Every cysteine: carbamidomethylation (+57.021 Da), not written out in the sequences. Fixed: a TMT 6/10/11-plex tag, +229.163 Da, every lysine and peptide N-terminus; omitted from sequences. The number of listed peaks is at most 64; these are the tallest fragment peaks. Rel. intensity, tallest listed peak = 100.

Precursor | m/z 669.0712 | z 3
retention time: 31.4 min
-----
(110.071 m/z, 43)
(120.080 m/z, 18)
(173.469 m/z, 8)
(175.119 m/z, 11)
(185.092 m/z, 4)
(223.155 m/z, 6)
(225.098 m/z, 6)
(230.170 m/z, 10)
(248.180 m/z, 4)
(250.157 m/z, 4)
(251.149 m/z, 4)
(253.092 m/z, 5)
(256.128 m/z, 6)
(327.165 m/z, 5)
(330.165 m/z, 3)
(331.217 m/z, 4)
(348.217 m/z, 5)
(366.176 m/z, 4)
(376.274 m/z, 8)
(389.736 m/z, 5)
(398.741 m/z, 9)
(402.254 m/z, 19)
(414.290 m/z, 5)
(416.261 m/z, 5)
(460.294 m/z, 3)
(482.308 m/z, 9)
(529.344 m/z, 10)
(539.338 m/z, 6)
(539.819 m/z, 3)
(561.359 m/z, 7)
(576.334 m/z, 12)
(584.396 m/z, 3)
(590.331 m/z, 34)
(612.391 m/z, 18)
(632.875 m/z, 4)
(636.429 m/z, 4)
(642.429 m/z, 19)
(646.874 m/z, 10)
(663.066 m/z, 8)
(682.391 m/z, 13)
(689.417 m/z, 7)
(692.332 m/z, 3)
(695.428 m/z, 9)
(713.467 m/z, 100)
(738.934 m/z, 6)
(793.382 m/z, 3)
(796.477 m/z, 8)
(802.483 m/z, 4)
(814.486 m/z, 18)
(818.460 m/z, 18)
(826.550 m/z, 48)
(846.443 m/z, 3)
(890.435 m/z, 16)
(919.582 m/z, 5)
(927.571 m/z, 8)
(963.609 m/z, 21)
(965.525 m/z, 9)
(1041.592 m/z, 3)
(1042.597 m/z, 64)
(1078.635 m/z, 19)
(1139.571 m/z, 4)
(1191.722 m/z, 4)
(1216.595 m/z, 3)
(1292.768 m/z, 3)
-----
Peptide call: TAPLTTLDHIALIQLR
Reliability: very strong
Theoretical neutral mass: 2004.1935 Da
Precursor error: -0.8 ppm
Intensity explained: 75%
Backbone bonds with an ion: 13 of 15
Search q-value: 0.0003
Organism: Chaetomium thermophilum
Measured neutral mass: 2004.192 Da
Ions assigned: 713.467: y6, 1042.597: b8, 826.550: y7, 110.071: H immonium, 590.331: b9++, 963.609: y8, 642.429: y5, 1078.635: y9, 402.254: b2, 814.486: b6, 612.391: b4, 682.391: b11++, 175.119: y1, 646.874: b10++, 529.344: y4, 230.170: cleaved tag, 482.308: y8++, 695.428: b5-H2O, 927.571: b7, 796.477: b6-H2O, 663.066: precursor-H2O+++, 738.934: b12++, 223.155: int(HI-CO), 225.098: int(DH-CO), 253.092: int(DH), 416.261: y3, 1191.722: y10, 331.217: b1, 802.483: y14++, 366.176: int(LDH), 251.149: int(HI), 539.819: y9++, 1292.768: y11, 330.165: int(TLD), 584.396: a4

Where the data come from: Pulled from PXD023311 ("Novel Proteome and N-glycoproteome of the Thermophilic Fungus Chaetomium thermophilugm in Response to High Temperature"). Taxon: Thermochaetoides thermophila. The sample: strain: CGMCC 3.17990; material: mycelium; medium: CCM medium; time: 3 days growth; temperature: 30, 50 and 55 °C mixed in one TMT set; fraction: 6. Digestion protease: trypsin. Run on Q Exactive Plus, fragmented with HCD.